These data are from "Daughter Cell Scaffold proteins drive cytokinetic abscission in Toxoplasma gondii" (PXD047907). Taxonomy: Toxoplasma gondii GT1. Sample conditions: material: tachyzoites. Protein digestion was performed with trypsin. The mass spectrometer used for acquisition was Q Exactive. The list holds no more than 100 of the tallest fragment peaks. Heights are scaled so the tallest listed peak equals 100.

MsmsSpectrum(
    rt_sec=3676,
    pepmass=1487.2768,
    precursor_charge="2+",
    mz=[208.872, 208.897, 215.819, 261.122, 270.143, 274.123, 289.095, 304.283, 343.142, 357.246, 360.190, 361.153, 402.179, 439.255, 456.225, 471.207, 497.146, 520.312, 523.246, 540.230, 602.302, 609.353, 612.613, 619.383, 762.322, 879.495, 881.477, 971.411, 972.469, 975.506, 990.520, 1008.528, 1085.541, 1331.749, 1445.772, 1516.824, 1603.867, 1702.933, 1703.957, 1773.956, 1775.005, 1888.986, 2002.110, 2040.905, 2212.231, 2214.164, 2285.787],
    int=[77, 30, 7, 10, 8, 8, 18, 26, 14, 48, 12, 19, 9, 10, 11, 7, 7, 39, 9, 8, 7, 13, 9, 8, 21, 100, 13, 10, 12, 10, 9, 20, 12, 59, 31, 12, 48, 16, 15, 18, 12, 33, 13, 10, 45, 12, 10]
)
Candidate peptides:
1. LC[Carbamidomethyl]SLC[Carbamidomethyl]QPLLDAVSANPLLEPYVYPLK | 99%
Elemental formula: C136H217N31O39S2
Error: -0.0 ppm
Share of listed intensity explained: 65%
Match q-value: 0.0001
Taxon: Toxoplasma gondii
Measured neutral mass: 2972.539 Da
Assigned peaks: y3 = 357.246; y4 = 520.312; y5 = 619.383; y7 = 879.495; y8 = 1008.528; y11 = 1331.749; y13 = 1516.824; y14 = 1603.867; y15 = 1702.933; y16 = 1773.956; y17 = 1888.986; y18 = 2002.110; y20 = 2212.231; b2 = 274.123; b3 = 361.153; b6 = 762.322; b8 = 972.469; b9 = 1085.541; y8-H2O = 990.520; b3-H2O = 343.142; b4-H2O = 456.225; int. PY = 261.122; int. C[Carbamidomethyl]Q = 289.095; int. PYV = 360.190; int. LC[Carbamidomethyl]Q = 402.179; int. PLLD = 439.255